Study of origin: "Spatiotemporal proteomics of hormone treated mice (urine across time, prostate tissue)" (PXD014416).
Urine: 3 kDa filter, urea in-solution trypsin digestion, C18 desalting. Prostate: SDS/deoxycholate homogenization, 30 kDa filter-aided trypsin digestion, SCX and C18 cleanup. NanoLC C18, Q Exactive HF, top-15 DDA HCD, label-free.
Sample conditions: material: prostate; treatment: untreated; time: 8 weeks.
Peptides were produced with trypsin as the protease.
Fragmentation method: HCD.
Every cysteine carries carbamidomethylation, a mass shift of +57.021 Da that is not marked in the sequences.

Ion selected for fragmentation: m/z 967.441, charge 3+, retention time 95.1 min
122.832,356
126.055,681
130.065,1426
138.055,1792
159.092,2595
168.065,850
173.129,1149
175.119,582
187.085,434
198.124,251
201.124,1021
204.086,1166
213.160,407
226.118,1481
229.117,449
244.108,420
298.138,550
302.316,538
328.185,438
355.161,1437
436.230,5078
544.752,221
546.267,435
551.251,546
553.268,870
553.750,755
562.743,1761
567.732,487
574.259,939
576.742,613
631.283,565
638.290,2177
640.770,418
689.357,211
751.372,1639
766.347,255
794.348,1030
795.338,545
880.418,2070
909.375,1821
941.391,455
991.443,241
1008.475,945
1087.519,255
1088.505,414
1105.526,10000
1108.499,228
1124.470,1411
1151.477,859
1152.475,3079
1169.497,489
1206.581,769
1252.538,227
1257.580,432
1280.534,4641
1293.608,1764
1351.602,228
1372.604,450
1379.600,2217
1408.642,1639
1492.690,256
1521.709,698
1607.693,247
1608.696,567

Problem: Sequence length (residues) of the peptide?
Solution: The peptide has 26 residues.

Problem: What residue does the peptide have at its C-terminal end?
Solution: Arginine (R).

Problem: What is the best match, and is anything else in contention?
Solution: [-17.0265]-QDLPHGYDGWQVLDSTPQEISDGGFR
Confidence: high, 99%

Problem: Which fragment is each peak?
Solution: y1 = 175.119, y4 = 436.230, y6 = 638.290, y7 = 751.372, y8 = 880.418, y9 = 1008.475, y10 = 1105.526, y10++ = 553.268, y11 = 1206.581, y12 = 1293.608, y13 = 1408.642, y14 = 1521.709, b5 = 574.259, b6 = 631.283, b7 = 794.348, b8 = 909.375, b10 = 1152.475, b10++ = 576.742, b11 = 1280.534, b11++ = 640.770, b12 = 1379.600, b13 = 1492.690, y9-NH3 = 991.443, y10-H2O = 1087.519, y10-NH3 = 1088.505, y10-NH3++ = 544.752, b10-H2O++ = 567.732, a5 = 546.267, a7 = 766.347, a11 = 1252.538, a12 = 1351.602, int(IS-CO) = 173.129, int(PQ-CO) = 198.124, int(IS) = 201.124, int(VL) = 213.160, int(PQ) = 226.118, int(DL) = 229.117, int(GW) = 244.108, int(VLD) = 328.185, int(PQE) = 355.161, imm(W) = 159.092